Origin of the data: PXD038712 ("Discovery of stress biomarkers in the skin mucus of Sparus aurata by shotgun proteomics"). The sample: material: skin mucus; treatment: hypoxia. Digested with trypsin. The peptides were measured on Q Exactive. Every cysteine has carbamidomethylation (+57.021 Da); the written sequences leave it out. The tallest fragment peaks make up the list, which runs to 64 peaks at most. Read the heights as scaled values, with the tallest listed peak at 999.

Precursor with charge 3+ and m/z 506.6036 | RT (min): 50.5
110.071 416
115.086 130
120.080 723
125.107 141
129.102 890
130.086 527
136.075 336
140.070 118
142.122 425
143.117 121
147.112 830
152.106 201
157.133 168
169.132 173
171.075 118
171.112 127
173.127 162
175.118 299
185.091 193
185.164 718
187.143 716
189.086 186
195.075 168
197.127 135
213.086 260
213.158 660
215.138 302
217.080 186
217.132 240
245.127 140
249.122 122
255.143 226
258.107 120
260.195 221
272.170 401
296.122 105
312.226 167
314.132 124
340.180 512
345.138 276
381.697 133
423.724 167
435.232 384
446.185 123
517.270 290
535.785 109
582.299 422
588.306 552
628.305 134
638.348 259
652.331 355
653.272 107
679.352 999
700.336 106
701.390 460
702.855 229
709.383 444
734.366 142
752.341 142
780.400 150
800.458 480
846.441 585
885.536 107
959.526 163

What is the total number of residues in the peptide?
The peptide is 14 residues long.

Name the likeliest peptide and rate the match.
LTSEQIHAGYSALK
Confidence: 0.99
Other candidates: none close

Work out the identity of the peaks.
129.102: y1-18 | 147.112: y1 | 187.143: a2 | 846.441: y8 | 130.086: y1-17 | 709.383: y7 | 110.071: H immonium | 652.331: y12^2 | 136.075: Y immonium | 215.138: b2 | 345.138: int SEQ | 638.348: y6 | 702.855: y13^2 | 260.195: y2 | 423.724: y8^2 | 959.526: y9 | 197.127: b2-18 | 446.185: int TSEQ | 535.785: y10-17^2

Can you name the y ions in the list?
y1, y2, y6, y7, y8, y9, y12 and y13.

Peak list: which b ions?
b2.

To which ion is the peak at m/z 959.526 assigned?
The annotation at m/z 959.526 is y9, which stands for the last 9 residues (IHAGYSALK), charge 1+.

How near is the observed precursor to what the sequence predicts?
The error is +0.3 ppm, given a calculated m/z of 506.6035.